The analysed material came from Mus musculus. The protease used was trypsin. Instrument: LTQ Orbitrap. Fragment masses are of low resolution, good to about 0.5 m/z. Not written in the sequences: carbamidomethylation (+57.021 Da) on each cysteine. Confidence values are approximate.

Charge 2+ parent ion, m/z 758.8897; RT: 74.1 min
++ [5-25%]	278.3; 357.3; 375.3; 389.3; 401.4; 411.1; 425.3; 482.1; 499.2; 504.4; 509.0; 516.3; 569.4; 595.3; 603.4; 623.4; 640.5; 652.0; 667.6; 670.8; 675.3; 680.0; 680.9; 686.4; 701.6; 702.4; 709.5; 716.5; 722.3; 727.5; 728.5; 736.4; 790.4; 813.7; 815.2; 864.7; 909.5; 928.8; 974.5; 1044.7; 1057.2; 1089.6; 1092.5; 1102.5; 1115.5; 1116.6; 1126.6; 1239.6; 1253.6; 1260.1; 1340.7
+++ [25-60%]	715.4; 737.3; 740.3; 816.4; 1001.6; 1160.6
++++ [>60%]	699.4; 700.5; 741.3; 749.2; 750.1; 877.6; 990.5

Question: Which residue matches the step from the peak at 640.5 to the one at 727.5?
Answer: gap=87.0; residue=serine (S); residue mass=87.0

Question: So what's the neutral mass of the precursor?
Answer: 1515.765 Da, which is the difference m/z − 1.00728 multiplied by 2.

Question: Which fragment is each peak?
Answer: 750.1 precursor-H2O++, 990.5 y8+, 877.6 y7+, 1160.6 y10+, 1089.6 y9+, 623.4 b6-NH3+, 790.4 y6+, 278.3 y2+, 1239.6 b11+, 727.5 b7+, 675.3 y5+, 425.3 y3+, 1092.5 b10+, 357.3 b3+, 411.1 b4-NH3+, 640.5 b6+, 709.5 b7-H2O+

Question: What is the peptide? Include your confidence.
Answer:
  QDIAVISDSYFPR(+6.02) - 0.99

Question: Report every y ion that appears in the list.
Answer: y2, y3, y5, y6, y7, y8, y9 and y10.

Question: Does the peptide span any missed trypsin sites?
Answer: No site was missed.